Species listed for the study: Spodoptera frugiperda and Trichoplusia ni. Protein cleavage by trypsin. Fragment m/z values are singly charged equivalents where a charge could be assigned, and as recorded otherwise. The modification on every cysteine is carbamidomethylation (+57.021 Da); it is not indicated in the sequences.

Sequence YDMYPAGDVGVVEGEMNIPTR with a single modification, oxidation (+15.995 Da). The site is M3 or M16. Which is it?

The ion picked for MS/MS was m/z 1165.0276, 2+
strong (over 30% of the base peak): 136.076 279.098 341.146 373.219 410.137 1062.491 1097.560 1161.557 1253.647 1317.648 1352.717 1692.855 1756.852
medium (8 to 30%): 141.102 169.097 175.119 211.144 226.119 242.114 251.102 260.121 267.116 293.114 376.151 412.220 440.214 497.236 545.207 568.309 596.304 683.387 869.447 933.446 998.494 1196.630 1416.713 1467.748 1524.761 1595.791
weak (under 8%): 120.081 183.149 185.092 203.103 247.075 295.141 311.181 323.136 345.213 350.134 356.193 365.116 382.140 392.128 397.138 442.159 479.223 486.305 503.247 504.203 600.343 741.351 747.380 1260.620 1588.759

It is M16, and not M3, that fits b3 at 410.137, y10 at 1161.557 and y12 at 1317.648. Modified at M16: YDMYPAGDVGVVEGEM(ox)NIPTR.

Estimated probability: 0.99
Assignments: {"136.076": "immonium Y", "141.102": "int. PA-CO", "169.097": "int. PA", "175.119": "y1", "183.149": "int. IP-CO", "211.144": "int. IP", "226.119": "int. PAG", "247.075": "int. DM", "251.102": "a2", "279.098": "b2", "341.146": "int. PAGD", "356.193": "y3-NH3", "373.219": "y3", "382.140": "a3", "392.128": "b3-H2O", "410.137": "b3", "440.214": "int. PAGDV", "486.305": "y4", "497.236": "int. PAGDVG", "600.343": "y5", "683.387": "y6-CH4SO", "747.380": "y6", "869.447": "y8-CH4SO", "933.446": "y8", "998.494": "y9-CH4SO", "1062.491": "y9", "1097.560": "y10-CH4SO", "1161.557": "y10", "1196.630": "y11-CH4SO", "1253.647": "y12-CH4SO", "1260.620": "y11", "1317.648": "y12", "1352.717": "y13-CH4SO", "1416.713": "y13", "1467.748": "y14-CH4SO", "1524.761": "y15-CH4SO", "1588.759": "y15", "1595.791": "y16-CH4SO", "1692.855": "y17-CH4SO", "1756.852": "y17"}